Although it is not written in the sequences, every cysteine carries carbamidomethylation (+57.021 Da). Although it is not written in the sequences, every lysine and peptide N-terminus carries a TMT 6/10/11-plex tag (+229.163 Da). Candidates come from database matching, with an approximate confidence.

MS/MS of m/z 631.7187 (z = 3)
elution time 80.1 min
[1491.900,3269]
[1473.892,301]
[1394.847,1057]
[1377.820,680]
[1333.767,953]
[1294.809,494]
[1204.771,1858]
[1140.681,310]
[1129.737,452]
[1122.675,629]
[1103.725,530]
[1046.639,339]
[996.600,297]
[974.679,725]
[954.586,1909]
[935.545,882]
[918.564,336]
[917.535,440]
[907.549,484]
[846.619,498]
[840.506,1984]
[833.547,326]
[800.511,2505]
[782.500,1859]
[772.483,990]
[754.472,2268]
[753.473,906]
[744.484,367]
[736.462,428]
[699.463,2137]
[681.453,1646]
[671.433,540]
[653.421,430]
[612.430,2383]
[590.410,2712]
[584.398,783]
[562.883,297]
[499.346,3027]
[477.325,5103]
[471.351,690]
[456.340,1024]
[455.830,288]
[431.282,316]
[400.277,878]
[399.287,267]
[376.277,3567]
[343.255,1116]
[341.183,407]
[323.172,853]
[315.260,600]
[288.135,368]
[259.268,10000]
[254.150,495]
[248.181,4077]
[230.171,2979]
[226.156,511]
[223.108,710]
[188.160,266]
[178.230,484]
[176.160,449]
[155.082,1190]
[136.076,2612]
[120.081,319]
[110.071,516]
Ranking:
#1 LGVISTPGVSYLTK (confidence 0.99)
Monoisotopic mass: 1892.1388 Da | Mass error: -2.4 ppm | Share of listed intensity explained: 51% | Cleavages seen: 13 of 13 | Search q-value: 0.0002 | Protein match: Phosphoglucosamine mutase (glmM, O34824) | Taxon: Bacillus subtilis | Neutral mass: 1892.134 Da | Residues the ladder does not order: none
Identified fragments:
[1491.900,3269] n/a
[1473.892,301] n/a
[1394.847,1057] n/a
[1377.820,680] n/a
[1333.767,953] n/a
[1294.809,494] n/a
[1204.771,1858] n/a
[1140.681,310] b10
[1129.737,452] n/a
[1122.675,629] b10-18
[1103.725,530] n/a
[1046.639,339] n/a
[996.600,297] y7
[974.679,725] n/a
[954.586,1909] b8
[935.545,882] n/a
[918.564,336] n/a
[917.535,440] n/a
[907.549,484] n/a
[846.619,498] n/a
[840.506,1984] y5
[833.547,326] n/a
[800.511,2505] b6
[782.500,1859] b6-18
[772.483,990] n/a
[754.472,2268] n/a
[753.473,906] y4
[744.484,367] n/a
[736.462,428] n/a
[699.463,2137] b5
[681.453,1646] b5-18
[671.433,540] n/a
[653.421,430] n/a
[612.430,2383] b4
[590.410,2712] y3
[584.398,783] n/a
[562.883,297] n/a
[499.346,3027] b3
[477.325,5103] y2
[471.351,690] a3
[456.340,1024] n/a
[455.830,288] n/a
[431.282,316] n/a
[400.277,878] b2
[399.287,267] n/a
[376.277,3567] y1
[343.255,1116] b1
[341.183,407] PGVS internal
[323.172,853] n/a
[315.260,600] a1
[288.135,368] n/a
[259.268,10000] n/a
[254.150,495] PGV internal
[248.181,4077] n/a
[230.171,2979] tag ion
[226.156,511] n/a
[223.108,710] n/a
[188.160,266] n/a
[178.230,484] n/a
[176.160,449] n/a
[155.082,1190] PG internal
[136.076,2612] Y immonium
[120.081,319] n/a
[110.071,516] n/a

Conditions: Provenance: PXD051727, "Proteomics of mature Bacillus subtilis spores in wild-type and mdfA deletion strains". Source species: Bacillus subtilis PY79. Conditions of this sample: strain: PY79; material: mature spores; extract: high pH reversed-phase peptide fraction; fraction: 8. Proteins were cut into peptides with trypsin. The mass spectrometer used for acquisition was Orbitrap Fusion.